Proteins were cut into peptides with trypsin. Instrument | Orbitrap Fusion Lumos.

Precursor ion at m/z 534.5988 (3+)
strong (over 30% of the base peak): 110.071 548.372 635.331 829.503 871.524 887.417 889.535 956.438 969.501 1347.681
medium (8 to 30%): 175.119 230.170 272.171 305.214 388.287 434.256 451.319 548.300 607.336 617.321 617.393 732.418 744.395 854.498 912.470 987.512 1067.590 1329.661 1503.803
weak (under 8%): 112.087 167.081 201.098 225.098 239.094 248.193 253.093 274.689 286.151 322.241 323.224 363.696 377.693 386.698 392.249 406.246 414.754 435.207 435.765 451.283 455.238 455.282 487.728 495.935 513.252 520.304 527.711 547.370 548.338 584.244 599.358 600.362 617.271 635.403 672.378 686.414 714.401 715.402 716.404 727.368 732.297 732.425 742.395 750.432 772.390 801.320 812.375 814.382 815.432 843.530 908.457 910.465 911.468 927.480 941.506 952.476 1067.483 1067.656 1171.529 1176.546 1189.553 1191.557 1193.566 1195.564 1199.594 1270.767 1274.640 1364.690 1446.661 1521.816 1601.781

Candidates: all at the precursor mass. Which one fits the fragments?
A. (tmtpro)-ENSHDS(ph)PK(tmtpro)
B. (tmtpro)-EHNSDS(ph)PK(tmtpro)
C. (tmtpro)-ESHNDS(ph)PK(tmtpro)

A; (tmtpro)-ENSHDS(ph)PK(tmtpro). Matched b and y ion counts: 10 for A, 8 for B and 8 for C.

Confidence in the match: 98%
Marked peaks:
110.07 → immonium H
274.69 → y(2)++
305.21 → intact tag
377.69 → b(4)-H2O++
386.70 → b(4)++
434.26 → b(1)
435.21 → b(5)-H2O++
451.32 → y(1)
520.30 → a(2)
527.71 → b(6)++
548.30 → b(2)
548.37 → y(2)
607.34 → a(3)
617.32 → b(3)-H2O
617.39 → y(3)-H3PO4
635.33 → b(3)
732.42 → y(4)-H3PO4
744.40 → a(4)
772.39 → b(4)
887.42 → b(5)
956.44 → b(6)-H3PO4
1601.78 → precursor